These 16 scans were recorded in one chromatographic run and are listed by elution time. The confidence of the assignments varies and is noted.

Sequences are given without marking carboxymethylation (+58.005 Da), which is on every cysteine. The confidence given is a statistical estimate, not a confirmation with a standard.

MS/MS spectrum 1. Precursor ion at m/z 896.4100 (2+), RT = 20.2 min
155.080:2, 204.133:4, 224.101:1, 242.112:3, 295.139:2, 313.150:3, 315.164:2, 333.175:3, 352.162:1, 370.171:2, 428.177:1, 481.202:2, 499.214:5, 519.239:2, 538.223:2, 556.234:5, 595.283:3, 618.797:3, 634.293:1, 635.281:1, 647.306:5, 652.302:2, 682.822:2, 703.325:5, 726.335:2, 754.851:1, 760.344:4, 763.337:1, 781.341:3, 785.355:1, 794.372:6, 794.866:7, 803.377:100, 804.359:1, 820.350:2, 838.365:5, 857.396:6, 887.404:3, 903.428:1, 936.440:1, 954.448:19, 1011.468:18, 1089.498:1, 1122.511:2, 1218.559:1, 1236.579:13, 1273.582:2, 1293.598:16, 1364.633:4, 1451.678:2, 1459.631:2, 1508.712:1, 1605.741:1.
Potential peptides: {"GEPGSAGPQGPPGPSGEEGK": "secure"}
Precursor neutral mass: 1790.805 Da
Peak identities:
155.080:2 internal PG, 204.133:4 y2, 224.101:1 internal PGS-18, 242.112:3 internal PGS, 295.139:2 unassigned, 313.150:3 internal PGSA, 315.164:2 y3-18, 333.175:3 y3, 352.162:1 unassigned, 370.171:2 internal PGSAG, 428.177:1 b5, 481.202:2 b6-18, 499.214:5 b6, 519.239:2 y5, 538.223:2 b7-18, 556.234:5 b7, 595.283:3 unassigned, 618.797:3 y13^2, 634.293:1 unassigned, 635.281:1 b8-18, 647.306:5 y14^2, 652.302:2 unassigned, 682.822:2 y15^2, 703.325:5 y7, 726.335:2 y16^2, 754.851:1 y17^2, 760.344:4 y8, 763.337:1 b9-18, 781.341:3 b9, 785.355:1 unassigned, 794.372:6 y18-18^2, 794.866:7 y18-17^2, 803.377:100 y18^2, 804.359:1 unassigned, 820.350:2 b10-18, 838.365:5 b10, 857.396:6 y9, 887.404:3 p-18^2, 903.428:1 unassigned, 936.440:1 y10-18, 954.448:19 y10, 1011.468:18 y11, 1089.498:1 b13, 1122.511:2 y12-17, 1218.559:1 y13-18, 1236.579:13 y13, 1273.582:2 b15, 1293.598:16 y14, 1364.633:4 y15, 1451.678:2 y16, 1459.631:2 b17, 1508.712:1 y17, 1605.741:1 y18.

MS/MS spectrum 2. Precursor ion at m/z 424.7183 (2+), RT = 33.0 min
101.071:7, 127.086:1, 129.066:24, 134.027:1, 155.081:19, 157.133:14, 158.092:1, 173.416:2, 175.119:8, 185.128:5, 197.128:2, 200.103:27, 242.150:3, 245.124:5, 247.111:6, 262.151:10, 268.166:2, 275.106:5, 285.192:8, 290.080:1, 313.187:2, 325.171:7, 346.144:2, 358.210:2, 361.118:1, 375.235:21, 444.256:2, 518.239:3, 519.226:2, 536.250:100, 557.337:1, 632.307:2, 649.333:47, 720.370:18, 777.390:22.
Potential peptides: {"AGALCLSR": "secure"}
Precursor neutral mass: 847.422 Da
Peak identities:
101.071:7 a2, 127.086:1 unassigned, 129.066:24 b2, 134.027:1 unassigned, 155.081:19 unassigned, 157.133:14 internal AL-28, 158.092:1 y1-17, 173.416:2 unassigned, 175.119:8 y1, 185.128:5 internal AL, 197.128:2 unassigned, 200.103:27 b3, 242.150:3 internal GAL, 245.124:5 y2-17, 247.111:6 internal LC-28, 262.151:10 y2, 268.166:2 unassigned, 275.106:5 internal LC, 285.192:8 a4, 290.080:1 unassigned, 313.187:2 b4, 325.171:7 y5^2, 346.144:2 internal ALC, 358.210:2 y3-17, 361.118:1 unassigned, 375.235:21 y3, 444.256:2 unassigned, 518.239:3 y4-18, 519.226:2 y4-17, 536.250:100 y4, 557.337:1 unassigned, 632.307:2 y5-17, 649.333:47 y5, 720.370:18 y6, 777.390:22 y7.

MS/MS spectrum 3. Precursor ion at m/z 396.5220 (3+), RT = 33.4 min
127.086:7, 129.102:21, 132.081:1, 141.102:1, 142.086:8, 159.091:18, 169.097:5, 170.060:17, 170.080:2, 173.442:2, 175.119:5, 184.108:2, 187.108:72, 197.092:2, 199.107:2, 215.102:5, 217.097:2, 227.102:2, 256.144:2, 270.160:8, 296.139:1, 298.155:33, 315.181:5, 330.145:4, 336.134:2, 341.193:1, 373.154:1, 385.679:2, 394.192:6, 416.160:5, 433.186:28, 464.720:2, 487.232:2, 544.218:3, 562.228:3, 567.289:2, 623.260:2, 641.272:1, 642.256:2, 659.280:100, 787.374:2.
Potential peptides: {"DVWKPEPCR": "secure"}
Precursor neutral mass: 1186.544 Da
Peak identities:
127.086:7 unassigned, 129.102:21 unassigned, 132.081:1 unassigned, 141.102:1 unassigned, 142.086:8 unassigned, 159.091:18 imm W, 169.097:5 unassigned, 170.060:17 unassigned, 170.080:2 unassigned, 173.442:2 unassigned, 175.119:5 y1, 184.108:2 unassigned, 187.108:72 a2, 197.092:2 b2-18, 199.107:2 internal PE-28, 215.102:5 b2, 217.097:2 y3^2, 227.102:2 internal PE, 256.144:2 unassigned, 270.160:8 unassigned, 296.139:1 unassigned, 298.155:33 unassigned, 315.181:5 internal WK, 330.145:4 y5^2, 336.134:2 y2, 341.193:1 unassigned, 373.154:1 unassigned, 385.679:2 y6-17^2, 394.192:6 y6^2, 416.160:5 y3-17, 433.186:28 y3, 464.720:2 unassigned, 487.232:2 y7^2, 544.218:3 y4-18, 562.228:3 y4, 567.289:2 unassigned, 623.260:2 unassigned, 641.272:1 y5-18, 642.256:2 y5-17, 659.280:100 y5, 787.374:2 y6.

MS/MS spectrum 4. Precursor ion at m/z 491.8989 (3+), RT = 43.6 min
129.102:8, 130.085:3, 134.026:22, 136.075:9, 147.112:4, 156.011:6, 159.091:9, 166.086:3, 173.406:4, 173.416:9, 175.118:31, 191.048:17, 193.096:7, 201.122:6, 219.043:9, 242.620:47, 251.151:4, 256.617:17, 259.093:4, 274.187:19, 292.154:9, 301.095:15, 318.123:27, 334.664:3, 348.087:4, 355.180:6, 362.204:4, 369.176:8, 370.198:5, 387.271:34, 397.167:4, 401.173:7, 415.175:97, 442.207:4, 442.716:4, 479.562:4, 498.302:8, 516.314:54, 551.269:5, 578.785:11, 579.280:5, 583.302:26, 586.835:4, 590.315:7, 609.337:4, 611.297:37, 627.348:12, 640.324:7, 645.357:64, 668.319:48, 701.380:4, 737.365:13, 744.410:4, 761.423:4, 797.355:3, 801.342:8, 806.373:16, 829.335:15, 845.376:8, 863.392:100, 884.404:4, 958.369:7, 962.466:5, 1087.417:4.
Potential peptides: {"CRPPVGCEELVR": "secure"}
Precursor neutral mass: 1472.675 Da
Peak identities:
129.102:8 unassigned, 130.085:3 unassigned, 134.026:22 a1, 136.075:9 unassigned, 147.112:4 unassigned, 156.011:6 unassigned, 159.091:9 unassigned, 166.086:3 unassigned, 173.406:4 unassigned, 173.416:9 unassigned, 175.118:31 y1, 191.048:17 internal GC-28, 193.096:7 unassigned, 201.122:6 unassigned, 219.043:9 internal GC, 242.620:47 unassigned, 251.151:4 unassigned, 256.617:17 b4^2, 259.093:4 internal EE, 274.187:19 y2, 292.154:9 unassigned, 301.095:15 b2-17, 318.123:27 b2, 334.664:3 b6^2, 348.087:4 internal GCE, 355.180:6 unassigned, 362.204:4 unassigned, 369.176:8 unassigned, 370.198:5 unassigned, 387.271:34 y3, 397.167:4 b3-18, 401.173:7 unassigned, 415.175:97 b3, 442.207:4 unassigned, 442.716:4 unassigned, 479.562:4 unassigned, 498.302:8 y4-18, 516.314:54 y4, 551.269:5 unassigned, 578.785:11 y10^2, 579.280:5 unassigned, 583.302:26 a5, 586.835:4 unassigned, 590.315:7 unassigned, 609.337:4 unassigned, 611.297:37 b5, 627.348:12 y5-18, 640.324:7 a6, 645.357:64 y5, 668.319:48 b6, 701.380:4 unassigned, 737.365:13 unassigned, 744.410:4 unassigned, 761.423:4 unassigned, 797.355:3 unassigned, 801.342:8 a7, 806.373:16 y6, 829.335:15 b7, 845.376:8 y7-18, 863.392:100 y7, 884.404:4 unassigned, 958.369:7 b8, 962.466:5 y8, 1087.417:4 b9.

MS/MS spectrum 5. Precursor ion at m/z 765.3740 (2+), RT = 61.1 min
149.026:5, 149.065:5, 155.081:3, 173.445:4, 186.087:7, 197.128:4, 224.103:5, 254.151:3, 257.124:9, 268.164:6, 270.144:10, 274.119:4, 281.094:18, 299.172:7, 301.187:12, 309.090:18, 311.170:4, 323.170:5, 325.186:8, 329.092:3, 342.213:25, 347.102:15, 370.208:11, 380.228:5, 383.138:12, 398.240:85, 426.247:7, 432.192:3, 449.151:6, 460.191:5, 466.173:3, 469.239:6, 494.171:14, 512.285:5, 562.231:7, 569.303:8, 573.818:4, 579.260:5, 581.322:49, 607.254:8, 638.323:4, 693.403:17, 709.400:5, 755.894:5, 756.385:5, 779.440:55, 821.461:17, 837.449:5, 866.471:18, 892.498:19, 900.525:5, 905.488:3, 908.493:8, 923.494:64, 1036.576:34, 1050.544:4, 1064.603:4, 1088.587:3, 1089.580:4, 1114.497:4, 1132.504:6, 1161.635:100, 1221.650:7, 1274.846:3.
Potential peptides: {"FCGQLGSPLGNPPGK": "secure"}
Precursor neutral mass: 1528.733 Da
Peak identities:
149.026:5 unassigned, 149.065:5 unassigned, 155.081:3 internal PG, 173.445:4 unassigned, 186.087:7 internal GQ, 197.128:4 unassigned, 224.103:5 unassigned, 254.151:3 unassigned, 257.124:9 unassigned, 268.164:6 internal PLG, 270.144:10 unassigned, 274.119:4 unassigned, 281.094:18 a2, 299.172:7 internal GQL, 301.187:12 y3, 309.090:18 b2, 311.170:4 unassigned, 323.170:5 unassigned, 325.186:8 unassigned, 329.092:3 unassigned, 342.213:25 unassigned, 347.102:15 internal CGQ, 370.208:11 unassigned, 380.228:5 y4-18, 383.138:12 unassigned, 398.240:85 y4, 426.247:7 unassigned, 432.192:3 unassigned, 449.151:6 unassigned, 460.191:5 unassigned, 466.173:3 a4, 469.239:6 unassigned, 494.171:14 b4, 512.285:5 y5, 562.231:7 unassigned, 569.303:8 y6, 573.818:4 y12-18^2, 579.260:5 a5, 581.322:49 unassigned, 607.254:8 b5, 638.323:4 unassigned, 693.403:17 unassigned, 709.400:5 unassigned, 755.894:5 unassigned, 756.385:5 unassigned, 779.440:55 y8, 821.461:17 unassigned, 837.449:5 unassigned, 866.471:18 y9, 892.498:19 unassigned, 900.525:5 unassigned, 905.488:3 y10-18, 908.493:8 unassigned, 923.494:64 y10, 1036.576:34 y11, 1050.544:4 unassigned, 1064.603:4 unassigned, 1088.587:3 unassigned, 1089.580:4 unassigned, 1114.497:4 b11-18, 1132.504:6 b11, 1161.635:100 unassigned, 1221.650:7 y13, 1274.846:3 unassigned.

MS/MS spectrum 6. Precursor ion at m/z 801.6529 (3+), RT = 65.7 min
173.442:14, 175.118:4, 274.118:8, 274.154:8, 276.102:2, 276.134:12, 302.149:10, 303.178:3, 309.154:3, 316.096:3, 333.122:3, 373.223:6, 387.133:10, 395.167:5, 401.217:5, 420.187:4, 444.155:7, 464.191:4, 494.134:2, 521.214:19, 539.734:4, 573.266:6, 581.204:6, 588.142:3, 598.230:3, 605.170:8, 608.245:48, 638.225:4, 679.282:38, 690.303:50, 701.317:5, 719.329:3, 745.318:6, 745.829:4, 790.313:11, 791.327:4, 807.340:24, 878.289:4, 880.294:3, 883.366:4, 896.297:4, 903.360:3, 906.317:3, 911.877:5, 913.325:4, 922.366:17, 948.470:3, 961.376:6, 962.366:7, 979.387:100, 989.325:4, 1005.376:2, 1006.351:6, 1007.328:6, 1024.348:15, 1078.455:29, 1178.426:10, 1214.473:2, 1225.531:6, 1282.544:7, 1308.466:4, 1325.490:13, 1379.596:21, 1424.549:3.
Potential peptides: {"GSFQCGPCQPGFVGDQASGCQR": "secure"}
Precursor neutral mass: 2401.937 Da
Peak identities:
173.442:14 unassigned, 175.118:4 y1, 274.118:8 b3-18, 274.154:8 unassigned, 276.102:2 unassigned, 276.134:12 internal FQ, 302.149:10 internal PGF, 303.178:3 y2, 309.154:3 unassigned, 316.096:3 internal CGP, 333.122:3 unassigned, 373.223:6 unassigned, 387.133:10 internal PCQ, 395.167:5 y7-18^2, 401.217:5 internal PGFV, 420.187:4 b4, 444.155:7 internal QCGP, 464.191:4 y3, 494.134:2 unassigned, 521.214:19 y4, 539.734:4 y10^2, 573.266:6 internal PGFVGD, 581.204:6 b5, 588.142:3 unassigned, 598.230:3 unassigned, 605.170:8 unassigned, 608.245:48 y5, 638.225:4 b6, 679.282:38 y6, 690.303:50 y13^2, 701.317:5 unassigned, 719.329:3 unassigned, 745.318:6 unassigned, 745.829:4 unassigned, 790.313:11 y7-17, 791.327:4 unassigned, 807.340:24 y7, 878.289:4 b8-18, 880.294:3 unassigned, 883.366:4 y16^2, 896.297:4 b8, 903.360:3 y17-17^2, 906.317:3 unassigned, 911.877:5 y17^2, 913.325:4 unassigned, 922.366:17 y8, 948.470:3 unassigned, 961.376:6 y9-18, 962.366:7 y9-17, 979.387:100 y9, 989.325:4 unassigned, 1005.376:2 unassigned, 1006.351:6 unassigned, 1007.328:6 b9-17, 1024.348:15 b9, 1078.455:29 y10, 1178.426:10 b11, 1214.473:2 unassigned, 1225.531:6 y11, 1282.544:7 y12, 1308.466:4 b12-17, 1325.490:13 b12, 1379.596:21 y13, 1424.549:3 b13.

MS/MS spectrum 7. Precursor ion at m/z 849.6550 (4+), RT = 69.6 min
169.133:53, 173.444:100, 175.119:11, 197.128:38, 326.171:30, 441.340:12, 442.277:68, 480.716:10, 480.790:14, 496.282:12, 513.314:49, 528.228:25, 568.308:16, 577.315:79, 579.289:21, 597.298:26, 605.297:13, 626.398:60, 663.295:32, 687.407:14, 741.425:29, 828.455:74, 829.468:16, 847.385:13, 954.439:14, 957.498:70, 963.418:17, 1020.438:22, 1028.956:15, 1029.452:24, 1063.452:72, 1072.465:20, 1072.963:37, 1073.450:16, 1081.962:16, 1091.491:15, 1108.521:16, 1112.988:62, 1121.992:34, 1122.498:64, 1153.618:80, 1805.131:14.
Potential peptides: {"SGTHTLPVEQGDM(ox)QGHFSMSVPVESDIAPVAR": "favoured", "SGTHTLPVEQGDMQGHFSM(ox)SVPVESDIAPVAR": "outside chance"}
Precursor neutral mass: 3394.591 Da
Peak identities (best match):
169.133:53 internal PV-28, 173.444:100 unassigned, 175.119:11 y1, 197.128:38 internal PV, 326.171:30 internal PVE, 441.340:12 unassigned, 442.277:68 y4, 480.716:10 unassigned, 480.790:14 unassigned, 496.282:12 y5-17, 513.314:49 y5, 528.228:25 internal PVESD, 568.308:16 y11-18^2, 577.315:79 y11^2, 579.289:21 b6-18, 597.298:26 b6, 605.297:13 unassigned, 626.398:60 y6, 663.295:32 unassigned, 687.407:14 unassigned, 741.425:29 y7, 828.455:74 y8, 829.468:16 unassigned, 847.385:13 unassigned, 954.439:14 unassigned, 957.498:70 y9, 963.418:17 b18^2, 1020.438:22 b19-17^2, 1028.956:15 unassigned, 1029.452:24 unassigned, 1063.452:72 b20-18^2, 1072.465:20 b20^2, 1072.963:37 b20^2 13C, 1073.450:16 unassigned, 1081.962:16 unassigned, 1091.491:15 unassigned, 1108.521:16 unassigned, 1112.988:62 b21-18^2, 1121.992:34 b21^2, 1122.498:64 b21^2 13C, 1153.618:80 y11, 1805.131:14 unassigned.

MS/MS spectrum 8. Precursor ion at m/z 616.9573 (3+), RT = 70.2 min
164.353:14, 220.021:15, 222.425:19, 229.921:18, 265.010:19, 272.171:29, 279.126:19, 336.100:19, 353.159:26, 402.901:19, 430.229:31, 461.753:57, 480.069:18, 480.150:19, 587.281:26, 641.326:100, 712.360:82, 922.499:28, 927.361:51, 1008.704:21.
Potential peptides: {"CKDGFFGNPLAPNPADK": "probable"}
Precursor neutral mass: 1847.850 Da
Peak identities:
164.353:14 unassigned, 220.021:15 unassigned, 222.425:19 unassigned, 229.921:18 unassigned, 265.010:19 unassigned, 272.171:29 unassigned, 279.126:19 unassigned, 336.100:19 unassigned, 353.159:26 unassigned, 402.901:19 unassigned, 430.229:31 y4, 461.753:57 y9^2, 480.069:18 unassigned, 480.150:19 unassigned, 587.281:26 unassigned, 641.326:100 y6, 712.360:82 y7, 922.499:28 y9, 927.361:51 b8, 1008.704:21 unassigned.

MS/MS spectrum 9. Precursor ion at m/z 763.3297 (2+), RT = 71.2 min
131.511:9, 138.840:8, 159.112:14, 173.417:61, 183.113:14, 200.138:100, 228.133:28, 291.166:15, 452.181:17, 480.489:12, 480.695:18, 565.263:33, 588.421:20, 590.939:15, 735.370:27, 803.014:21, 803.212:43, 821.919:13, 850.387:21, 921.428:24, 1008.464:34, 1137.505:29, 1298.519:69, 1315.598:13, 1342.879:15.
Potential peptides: {"NLCESADGILCSGK": "secure"}
Precursor neutral mass: 1524.645 Da
Peak identities:
131.511:9 unassigned, 138.840:8 unassigned, 159.112:14 unassigned, 173.417:61 unassigned, 183.113:14 unassigned, 200.138:100 a2, 228.133:28 b2, 291.166:15 y3, 452.181:17 y4, 480.489:12 unassigned, 480.695:18 unassigned, 565.263:33 y5, 588.421:20 unassigned, 590.939:15 unassigned, 735.370:27 y7, 803.014:21 unassigned, 803.212:43 unassigned, 821.919:13 unassigned, 850.387:21 y8, 921.428:24 y9, 1008.464:34 y10, 1137.505:29 y11, 1298.519:69 y12, 1315.598:13 unassigned, 1342.879:15 unassigned.

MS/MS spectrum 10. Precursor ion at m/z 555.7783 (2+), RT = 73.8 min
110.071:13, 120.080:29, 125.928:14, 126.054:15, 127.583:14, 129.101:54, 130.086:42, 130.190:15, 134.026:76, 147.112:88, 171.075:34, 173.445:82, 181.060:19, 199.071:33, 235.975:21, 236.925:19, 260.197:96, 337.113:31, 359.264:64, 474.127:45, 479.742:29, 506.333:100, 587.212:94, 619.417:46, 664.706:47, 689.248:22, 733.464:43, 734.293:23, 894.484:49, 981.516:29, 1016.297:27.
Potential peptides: {"ESCNLFVLK": "secure"}
Precursor neutral mass: 1109.542 Da
Peak identities:
110.071:13 unassigned, 120.080:29 imm F, 125.928:14 unassigned, 126.054:15 unassigned, 127.583:14 unassigned, 129.101:54 y1-18, 130.086:42 y1-17, 130.190:15 unassigned, 134.026:76 unassigned, 147.112:88 y1, 171.075:34 unassigned, 173.445:82 unassigned, 181.060:19 unassigned, 199.071:33 b2-18, 235.975:21 unassigned, 236.925:19 unassigned, 260.197:96 y2, 337.113:31 unassigned, 359.264:64 y3, 474.127:45 b4-18, 479.742:29 unassigned, 506.333:100 y4, 587.212:94 b5-18, 619.417:46 y5, 664.706:47 unassigned, 689.248:22 unassigned, 733.464:43 y6, 734.293:23 b6-18, 894.484:49 y7, 981.516:29 y8, 1016.297:27 unassigned.

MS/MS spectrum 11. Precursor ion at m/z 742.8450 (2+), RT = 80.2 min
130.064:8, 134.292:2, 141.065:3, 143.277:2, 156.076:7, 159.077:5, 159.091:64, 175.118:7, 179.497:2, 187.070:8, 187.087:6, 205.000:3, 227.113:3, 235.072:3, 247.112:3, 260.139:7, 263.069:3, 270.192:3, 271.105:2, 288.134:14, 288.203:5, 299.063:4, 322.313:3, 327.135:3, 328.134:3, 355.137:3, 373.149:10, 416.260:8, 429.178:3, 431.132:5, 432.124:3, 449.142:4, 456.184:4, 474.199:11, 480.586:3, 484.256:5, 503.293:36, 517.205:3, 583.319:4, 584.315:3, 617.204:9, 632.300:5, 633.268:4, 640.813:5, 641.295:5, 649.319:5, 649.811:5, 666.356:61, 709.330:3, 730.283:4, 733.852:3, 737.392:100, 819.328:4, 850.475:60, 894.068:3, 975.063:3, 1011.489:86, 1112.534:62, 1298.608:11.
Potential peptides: {"GEWTCIAYSQLR": "secure"}
Precursor neutral mass: 1483.675 Da
Peak identities:
130.064:8 unassigned, 134.292:2 unassigned, 141.065:3 unassigned, 143.277:2 unassigned, 156.076:7 unassigned, 159.077:5 a2, 159.091:64 imm W, 175.118:7 y1, 179.497:2 unassigned, 187.070:8 b2, 187.087:6 unassigned, 205.000:3 unassigned, 227.113:3 unassigned, 235.072:3 internal TC-28, 247.112:3 unassigned, 260.139:7 internal WT-28, 263.069:3 internal TC, 270.192:3 y2-18, 271.105:2 unassigned, 288.134:14 internal WT, 288.203:5 y2, 299.063:4 unassigned, 322.313:3 unassigned, 327.135:3 unassigned, 328.134:3 unassigned, 355.137:3 b3-18, 373.149:10 b3, 416.260:8 y3, 429.178:3 unassigned, 431.132:5 unassigned, 432.124:3 unassigned, 449.142:4 unassigned, 456.184:4 b4-18, 474.199:11 b4, 480.586:3 unassigned, 484.256:5 unassigned, 503.293:36 y4, 517.205:3 unassigned, 583.319:4 unassigned, 584.315:3 unassigned, 617.204:9 b5-18, 632.300:5 unassigned, 633.268:4 unassigned, 640.813:5 y10-18^2, 641.295:5 y10-17^2, 649.319:5 y5-17, 649.811:5 y10^2, 666.356:61 y5, 709.330:3 unassigned, 730.283:4 b6-18, 733.852:3 unassigned, 737.392:100 y6, 819.328:4 b7, 850.475:60 y7, 894.068:3 unassigned, 975.063:3 unassigned, 1011.489:86 y8, 1112.534:62 y9, 1298.608:11 y10.

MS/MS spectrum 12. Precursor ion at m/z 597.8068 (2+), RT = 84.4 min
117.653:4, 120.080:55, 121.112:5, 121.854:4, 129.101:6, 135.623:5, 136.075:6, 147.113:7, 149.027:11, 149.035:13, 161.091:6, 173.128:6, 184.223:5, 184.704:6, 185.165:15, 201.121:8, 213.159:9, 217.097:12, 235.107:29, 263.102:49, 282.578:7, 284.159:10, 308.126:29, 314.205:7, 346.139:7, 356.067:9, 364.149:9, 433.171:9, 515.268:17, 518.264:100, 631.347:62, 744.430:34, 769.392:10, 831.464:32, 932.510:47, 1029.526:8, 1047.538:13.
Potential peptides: {"FDTSILPICK": "secure"}
Precursor neutral mass: 1193.599 Da
Peak identities:
117.653:4 unassigned, 120.080:55 imm F, 121.112:5 unassigned, 121.854:4 unassigned, 129.101:6 y1-18, 135.623:5 unassigned, 136.075:6 unassigned, 147.113:7 y1, 149.027:11 unassigned, 149.035:13 unassigned, 161.091:6 unassigned, 173.128:6 internal SI-28, 184.223:5 unassigned, 184.704:6 unassigned, 185.165:15 unassigned, 201.121:8 internal SI, 213.159:9 unassigned, 217.097:12 unassigned, 235.107:29 a2, 263.102:49 b2, 282.578:7 unassigned, 284.159:10 unassigned, 308.126:29 y2, 314.205:7 internal SIL, 346.139:7 b3-18, 356.067:9 unassigned, 364.149:9 b3, 433.171:9 b4-18, 515.268:17 y9-18^2, 518.264:100 y4, 631.347:62 y5, 744.430:34 y6, 769.392:10 unassigned, 831.464:32 y7, 932.510:47 y8, 1029.526:8 y9-18, 1047.538:13 y9.

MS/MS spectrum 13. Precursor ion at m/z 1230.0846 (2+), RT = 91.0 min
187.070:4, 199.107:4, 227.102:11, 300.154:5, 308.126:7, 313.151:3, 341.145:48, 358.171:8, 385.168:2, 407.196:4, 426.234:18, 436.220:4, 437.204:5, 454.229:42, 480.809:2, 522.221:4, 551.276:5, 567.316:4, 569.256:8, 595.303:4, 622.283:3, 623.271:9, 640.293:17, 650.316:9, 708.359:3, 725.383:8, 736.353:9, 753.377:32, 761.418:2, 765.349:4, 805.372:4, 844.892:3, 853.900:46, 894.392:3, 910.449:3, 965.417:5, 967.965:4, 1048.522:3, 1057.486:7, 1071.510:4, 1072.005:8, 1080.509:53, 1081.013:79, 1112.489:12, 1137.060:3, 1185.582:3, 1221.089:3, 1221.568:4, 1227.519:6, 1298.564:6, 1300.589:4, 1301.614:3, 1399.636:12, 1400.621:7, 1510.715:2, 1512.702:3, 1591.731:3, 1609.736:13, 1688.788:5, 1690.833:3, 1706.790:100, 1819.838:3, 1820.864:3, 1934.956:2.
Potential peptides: {"DAIPENLPPLTADFAEDKDVCK": "secure"}
Precursor neutral mass: 2458.155 Da
Peak identities:
187.070:4 b2, 199.107:4 internal PE-28, 227.102:11 internal PE, 300.154:5 b3, 308.126:7 y2, 313.151:3 unassigned, 341.145:48 internal PEN, 358.171:8 unassigned, 385.168:2 unassigned, 407.196:4 y3, 426.234:18 unassigned, 436.220:4 unassigned, 437.204:5 unassigned, 454.229:42 internal IPEN, 480.809:2 unassigned, 522.221:4 y4, 551.276:5 unassigned, 567.316:4 unassigned, 569.256:8 unassigned, 595.303:4 internal PPLTAD, 622.283:3 b6-18, 623.271:9 b6-17, 640.293:17 b6, 650.316:9 y5, 708.359:3 unassigned, 725.383:8 a7, 736.353:9 b7-17, 753.377:32 b7, 761.418:2 unassigned, 765.349:4 y6, 805.372:4 y14^2, 844.892:3 y15-18^2, 853.900:46 y15^2, 894.392:3 y7, 910.449:3 y16^2, 965.417:5 y8, 967.965:4 unassigned, 1048.522:3 unassigned, 1057.486:7 unassigned, 1071.510:4 y19-18^2, 1072.005:8 y19-17^2, 1080.509:53 y19^2, 1081.013:79 y19^2 13C, 1112.489:12 y9, 1137.060:3 y20^2, 1185.582:3 unassigned, 1221.089:3 p-18^2, 1221.568:4 p-17^2, 1227.519:6 y10, 1298.564:6 y11, 1300.589:4 unassigned, 1301.614:3 unassigned, 1399.636:12 unassigned, 1400.621:7 unassigned, 1510.715:2 unassigned, 1512.702:3 y13, 1591.731:3 y14-18, 1609.736:13 y14, 1688.788:5 y15-18, 1690.833:3 unassigned, 1706.790:100 y15, 1819.838:3 unassigned, 1820.864:3 unassigned, 1934.956:2 unassigned.

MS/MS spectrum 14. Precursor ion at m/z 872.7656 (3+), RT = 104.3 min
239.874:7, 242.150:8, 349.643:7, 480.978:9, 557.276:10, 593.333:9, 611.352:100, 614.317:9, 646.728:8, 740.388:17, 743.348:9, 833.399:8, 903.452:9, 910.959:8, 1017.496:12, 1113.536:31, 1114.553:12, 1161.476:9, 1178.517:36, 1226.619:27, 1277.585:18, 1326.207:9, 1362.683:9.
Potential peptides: {"LQGVEETNIELLVCNYEPPGNVK": "probable"}
Precursor neutral mass: 2615.275 Da
Peak identities:
239.874:7 unassigned, 242.150:8 b2, 349.643:7 unassigned, 480.978:9 unassigned, 557.276:10 unassigned, 593.333:9 unassigned, 611.352:100 y6, 614.317:9 unassigned, 646.728:8 unassigned, 740.388:17 y7, 743.348:9 unassigned, 833.399:8 unassigned, 903.452:9 y8, 910.959:8 unassigned, 1017.496:12 y9, 1113.536:31 b10, 1114.553:12 unassigned, 1161.476:9 y10-17, 1178.517:36 y10, 1226.619:27 b11, 1277.585:18 y11, 1326.207:9 unassigned, 1362.683:9 unassigned.

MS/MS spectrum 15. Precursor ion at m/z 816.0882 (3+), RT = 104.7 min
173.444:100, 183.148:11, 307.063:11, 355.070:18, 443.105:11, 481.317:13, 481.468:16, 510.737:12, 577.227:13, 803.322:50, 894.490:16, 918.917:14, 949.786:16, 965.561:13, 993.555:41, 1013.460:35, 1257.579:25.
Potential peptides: {"AVVHGILM(ox)GVPVPFPIPEPDGCK": "probable"}
Precursor neutral mass: 2445.243 Da
Peak identities:
173.444:100 unassigned, 183.148:11 unassigned, 307.063:11 unassigned, 355.070:18 unassigned, 443.105:11 unassigned, 481.317:13 unassigned, 481.468:16 unassigned, 510.737:12 unassigned, 577.227:13 y5, 803.322:50 y7, 894.490:16 b9, 918.917:14 unassigned, 949.786:16 unassigned, 965.561:13 a10, 993.555:41 b10, 1013.460:35 y9, 1257.579:25 y11.

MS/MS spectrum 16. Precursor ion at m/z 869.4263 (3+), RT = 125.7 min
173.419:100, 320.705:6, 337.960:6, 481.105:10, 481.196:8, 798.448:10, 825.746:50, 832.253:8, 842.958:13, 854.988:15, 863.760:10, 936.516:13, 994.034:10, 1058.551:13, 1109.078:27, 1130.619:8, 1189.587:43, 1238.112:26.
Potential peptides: {"MPCTEDYLSLILNRLCVLHEK": "probable"}
Precursor neutral mass: 2605.257 Da
Peak identities:
173.419:100 unassigned, 320.705:6 unassigned, 337.960:6 unassigned, 481.105:10 unassigned, 481.196:8 unassigned, 798.448:10 y13^2, 825.746:50 y20^3, 832.253:8 unassigned, 842.958:13 unassigned, 854.988:15 y14^2, 863.760:10 unassigned, 936.516:13 y15^2, 994.034:10 y16^2, 1058.551:13 y17^2, 1109.078:27 y18^2, 1130.619:8 unassigned, 1189.587:43 y19^2, 1238.112:26 y20^2.

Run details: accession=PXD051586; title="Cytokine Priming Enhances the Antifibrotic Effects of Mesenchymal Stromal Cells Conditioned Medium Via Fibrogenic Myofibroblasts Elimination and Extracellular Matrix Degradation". Species of origin: Homo sapiens. Conditioned medium concentrated on 3 kDa filters, protein quantified by Bradford, trypsin digestion; label-free LC-MS/MS on Ultimate 3000 HPLC with Orbitrap Fusion; Mascot search against human SwissProt. Recorded for this sample: strain: adipose-derived mesenchymal stromal cells; material: conditioned medium; treatment: none (resting); extract: proteins retained on 3 kDa filter. Proteins were cut into peptides with trypsin. Spectrometer: Orbitrap Fusion.